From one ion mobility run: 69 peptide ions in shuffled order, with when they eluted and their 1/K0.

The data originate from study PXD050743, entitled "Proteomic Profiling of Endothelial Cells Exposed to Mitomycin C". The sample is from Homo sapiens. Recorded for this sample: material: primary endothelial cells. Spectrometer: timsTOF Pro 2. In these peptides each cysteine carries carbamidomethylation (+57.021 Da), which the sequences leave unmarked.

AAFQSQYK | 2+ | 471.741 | 9.7 min | 0.806
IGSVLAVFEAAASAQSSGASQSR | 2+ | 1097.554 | 56.3 min | 1.238
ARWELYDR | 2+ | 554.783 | 18.9 min | 0.890
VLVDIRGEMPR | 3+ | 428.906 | 28.5 min | 0.771
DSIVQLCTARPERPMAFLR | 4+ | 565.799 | 40.4 min | 0.892
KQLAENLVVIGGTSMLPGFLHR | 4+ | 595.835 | 54.6 min | 0.863
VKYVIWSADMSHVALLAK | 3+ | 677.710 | 48.3 min | 0.971
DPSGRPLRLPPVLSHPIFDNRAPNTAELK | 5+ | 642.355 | 43.3 min | 0.947
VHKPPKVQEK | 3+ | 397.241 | 5.3 min | 0.772
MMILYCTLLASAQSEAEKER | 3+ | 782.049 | 54.6 min | 1.048
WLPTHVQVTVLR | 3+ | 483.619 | 38.3 min | 0.834
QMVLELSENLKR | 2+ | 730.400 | 31.4 min | 1.046
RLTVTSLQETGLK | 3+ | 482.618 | 24.8 min | 0.797
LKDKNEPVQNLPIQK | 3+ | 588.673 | 15.7 min | 0.871
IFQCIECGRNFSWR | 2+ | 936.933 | 54.5 min | 1.127
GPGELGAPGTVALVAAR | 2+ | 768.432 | 36.9 min | 1.034
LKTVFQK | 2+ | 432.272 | 12.3 min | 0.790
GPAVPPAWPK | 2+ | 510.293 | 25.0 min | 0.830
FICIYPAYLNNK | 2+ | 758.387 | 45.4 min | 1.039
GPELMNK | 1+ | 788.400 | 27.7 min | 1.113
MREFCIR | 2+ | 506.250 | 15.9 min | 0.856
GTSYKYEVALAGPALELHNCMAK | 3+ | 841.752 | 39.7 min | 1.119
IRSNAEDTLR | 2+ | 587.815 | 8.0 min | 0.934
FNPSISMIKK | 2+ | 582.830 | 23.3 min | 0.905
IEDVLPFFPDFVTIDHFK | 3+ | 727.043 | 62.2 min | 0.945
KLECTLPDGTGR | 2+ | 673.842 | 13.2 min | 0.959
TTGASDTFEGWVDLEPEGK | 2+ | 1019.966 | 47.7 min | 1.160
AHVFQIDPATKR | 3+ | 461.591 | 15.3 min | 0.783
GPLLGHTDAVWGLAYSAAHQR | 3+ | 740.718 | 44.1 min | 1.017
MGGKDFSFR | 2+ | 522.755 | 16.8 min | 0.873
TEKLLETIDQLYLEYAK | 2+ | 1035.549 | 60.1 min | 1.247
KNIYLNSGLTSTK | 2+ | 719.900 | 17.7 min | 1.026
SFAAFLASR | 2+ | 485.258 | 36.9 min | 0.828
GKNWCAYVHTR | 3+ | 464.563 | 14.5 min | 0.751
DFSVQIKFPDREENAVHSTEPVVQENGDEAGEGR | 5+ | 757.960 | 35.8 min | 1.004
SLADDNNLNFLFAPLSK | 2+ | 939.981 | 60.1 min | 1.145
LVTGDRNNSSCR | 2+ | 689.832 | 5.9 min | 0.977
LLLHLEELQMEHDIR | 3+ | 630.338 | 42.8 min | 0.932
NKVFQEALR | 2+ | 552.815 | 15.0 min | 0.908
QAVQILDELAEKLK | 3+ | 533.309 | 54.5 min | 0.821
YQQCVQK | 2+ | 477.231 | 5.9 min | 0.839
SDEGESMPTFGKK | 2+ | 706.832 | 14.7 min | 0.986
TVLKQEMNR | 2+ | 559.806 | 8.4 min | 0.904
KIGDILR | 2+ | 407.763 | 17.2 min | 0.768
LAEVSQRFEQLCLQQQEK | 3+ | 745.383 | 30.8 min | 0.974
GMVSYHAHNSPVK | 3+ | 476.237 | 8.8 min | 0.759
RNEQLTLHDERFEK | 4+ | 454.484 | 12.7 min | 0.741
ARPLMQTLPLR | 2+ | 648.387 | 29.9 min | 0.964
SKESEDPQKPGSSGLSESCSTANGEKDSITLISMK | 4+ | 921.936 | 26.5 min | 1.113
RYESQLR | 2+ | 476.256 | 6.7 min | 0.820
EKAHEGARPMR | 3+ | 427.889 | 2.7 min | 0.762
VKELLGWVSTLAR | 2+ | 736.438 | 50.8 min | 1.034
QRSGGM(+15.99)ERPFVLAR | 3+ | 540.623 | 25.9 min | 0.831
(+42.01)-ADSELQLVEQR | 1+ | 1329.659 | 35.2 min | 1.544
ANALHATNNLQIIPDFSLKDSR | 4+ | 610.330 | 44.6 min | 0.913
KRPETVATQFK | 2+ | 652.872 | 8.8 min | 0.961
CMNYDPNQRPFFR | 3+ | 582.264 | 26.3 min | 0.878
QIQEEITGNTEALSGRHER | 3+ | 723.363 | 18.0 min | 0.917
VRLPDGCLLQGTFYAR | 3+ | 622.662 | 43.4 min | 0.863
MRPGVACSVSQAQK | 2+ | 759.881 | 9.6 min | 1.001
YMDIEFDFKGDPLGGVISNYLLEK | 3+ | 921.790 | 61.6 min | 1.000
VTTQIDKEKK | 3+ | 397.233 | 5.8 min | 0.686
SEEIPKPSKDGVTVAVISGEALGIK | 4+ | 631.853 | 42.9 min | 0.932
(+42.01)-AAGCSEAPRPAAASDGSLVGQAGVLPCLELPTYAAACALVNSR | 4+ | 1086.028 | 61.2 min | 1.241
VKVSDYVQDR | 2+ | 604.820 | 13.9 min | 0.929
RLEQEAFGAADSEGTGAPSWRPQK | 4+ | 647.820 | 23.9 min | 0.888
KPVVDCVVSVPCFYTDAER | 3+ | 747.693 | 42.3 min | 0.892
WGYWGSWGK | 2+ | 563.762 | 42.7 min | 0.856
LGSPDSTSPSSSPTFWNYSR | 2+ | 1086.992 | 35.5 min | 1.157